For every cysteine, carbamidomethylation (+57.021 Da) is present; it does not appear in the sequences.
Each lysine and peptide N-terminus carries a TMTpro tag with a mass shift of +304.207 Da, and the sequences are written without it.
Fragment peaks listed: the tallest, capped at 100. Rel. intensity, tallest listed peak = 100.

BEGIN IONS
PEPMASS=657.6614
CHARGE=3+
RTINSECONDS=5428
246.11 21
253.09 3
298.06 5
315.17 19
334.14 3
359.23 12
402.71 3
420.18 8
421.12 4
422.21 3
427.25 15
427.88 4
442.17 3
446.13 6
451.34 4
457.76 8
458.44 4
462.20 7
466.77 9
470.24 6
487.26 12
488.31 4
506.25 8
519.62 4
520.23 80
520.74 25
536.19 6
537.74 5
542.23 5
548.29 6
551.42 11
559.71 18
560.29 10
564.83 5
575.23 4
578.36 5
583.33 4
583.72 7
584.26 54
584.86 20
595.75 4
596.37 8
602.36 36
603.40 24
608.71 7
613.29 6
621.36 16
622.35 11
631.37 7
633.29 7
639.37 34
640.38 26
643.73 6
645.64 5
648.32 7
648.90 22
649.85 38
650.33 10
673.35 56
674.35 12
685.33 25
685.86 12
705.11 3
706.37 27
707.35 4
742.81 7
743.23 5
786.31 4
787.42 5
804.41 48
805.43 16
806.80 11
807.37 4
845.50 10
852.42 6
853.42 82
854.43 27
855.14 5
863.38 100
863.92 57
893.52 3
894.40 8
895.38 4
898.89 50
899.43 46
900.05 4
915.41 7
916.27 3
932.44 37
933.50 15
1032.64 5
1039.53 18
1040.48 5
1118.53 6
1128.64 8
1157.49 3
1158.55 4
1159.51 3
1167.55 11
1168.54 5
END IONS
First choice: TGDQFWQMADQLAR (0.99)
PTMs: only the fixed ones
Elemental formula: C80[13C]7H132N22[15N]2O26S
Monoisotopic mass: 1969.9641 Da
Error: -0.9 ppm
Intensity explained: 59%
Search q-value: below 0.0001
Source protein: Pyruvate dehydrogenase E1 component (KY5_2447, A0A291Q7I9)
Location: 624-637
Species: Streptomyces formicae
Measured neutral mass: 1969.962 Da
Peak annotations: 246.11 (y2) | 359.23 (y3) | 402.71 (y7^2) | 427.25 (b5^2) | 466.77 (y8^2) | 470.24 (y4-NH3) | 487.26 (y4) | 488.31 (y4 13C) | 520.23 (b6^2) | 559.71 (y9^2) | 578.36 (b3) | 584.26 (b7^2) | 602.36 (y5) | 633.29 (y10^2) | 649.85 (b8^2) | 673.35 (y6) | 674.35 (y6 13C) | 685.33 (b9^2) | 706.37 (b4) | 707.35 (b4 13C) | 742.81 (b10^2) | 804.41 (y7) | 805.43 (y7 13C) | 806.80 (b11^2) | 853.42 (b5) | 854.43 (b5 13C) | 863.38 (b12^2) | 898.89 (b13^2) | 932.44 (y8) | 933.50 (y8 13C) | 1039.53 (b6) | 1040.48 (b6 13C) | 1118.53 (y9) | 1167.55 (b7) | 1168.54 (b7 13C)

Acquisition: Sample: Streptomyces formicae. The sample: material: whole-cell biomass; medium: SFM agar; time: 5 days growth. The protease used was trypsin. How were the spectra acquired? On Orbitrap Eclipse, using CID. Fragment tolerance: 0.5 m/z.